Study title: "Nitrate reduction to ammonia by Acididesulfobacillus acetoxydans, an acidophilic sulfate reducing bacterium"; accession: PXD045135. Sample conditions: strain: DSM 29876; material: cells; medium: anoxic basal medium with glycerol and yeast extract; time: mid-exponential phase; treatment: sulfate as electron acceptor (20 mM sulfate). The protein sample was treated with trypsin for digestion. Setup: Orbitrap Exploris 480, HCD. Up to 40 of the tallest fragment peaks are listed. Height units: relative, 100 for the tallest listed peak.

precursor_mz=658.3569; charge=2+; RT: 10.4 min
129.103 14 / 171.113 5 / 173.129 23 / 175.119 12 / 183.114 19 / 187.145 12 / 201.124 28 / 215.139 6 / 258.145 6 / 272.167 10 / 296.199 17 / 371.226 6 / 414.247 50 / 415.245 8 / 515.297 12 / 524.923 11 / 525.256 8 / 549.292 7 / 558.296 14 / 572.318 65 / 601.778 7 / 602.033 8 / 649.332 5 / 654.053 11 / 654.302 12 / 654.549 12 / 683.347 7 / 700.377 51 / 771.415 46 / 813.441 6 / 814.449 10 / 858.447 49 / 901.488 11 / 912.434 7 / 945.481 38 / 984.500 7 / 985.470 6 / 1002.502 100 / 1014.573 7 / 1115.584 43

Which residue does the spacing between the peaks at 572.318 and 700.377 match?
The peaks are 128.059 apart, matching glutamine (Q) with residue mass 128.059.

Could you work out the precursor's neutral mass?
1314.699 Da, i.e. (m/z − 1.00728) × 2.

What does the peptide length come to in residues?
Peptide length = 14 residues.

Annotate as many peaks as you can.
175.119 y1 +R, 414.247 y4 +PAA, 515.297 y5 +T, 572.318 y6 +G, 700.377 y7 +Q, 771.415 y8 +A, 858.447 y9 +S, 945.481 y10 +S, 1002.502 y11 +G, 1115.584 y12 +L, 558.296 y12(2+), 201.124 b2 +VT, 371.226 b4 +LG, 683.347 y7-NH3, 984.500 y11-H2O, 985.470 y11-NH3, 549.292 y12-H2O(2+), 183.114 b2-H2O, 296.199 b3-H2O, 173.129 a2, 171.113 int. LG, 187.145 int. TL-CO, 215.139 int. TL, 258.145 int. LGS

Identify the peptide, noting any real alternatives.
{"VTLGSSAQGTPAAR": 0.99}

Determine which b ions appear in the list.
b2 and b4.

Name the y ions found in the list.
y1, y4, y5, y6, y7, y8, y9, y10, y11 and y12.

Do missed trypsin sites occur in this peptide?
There are none.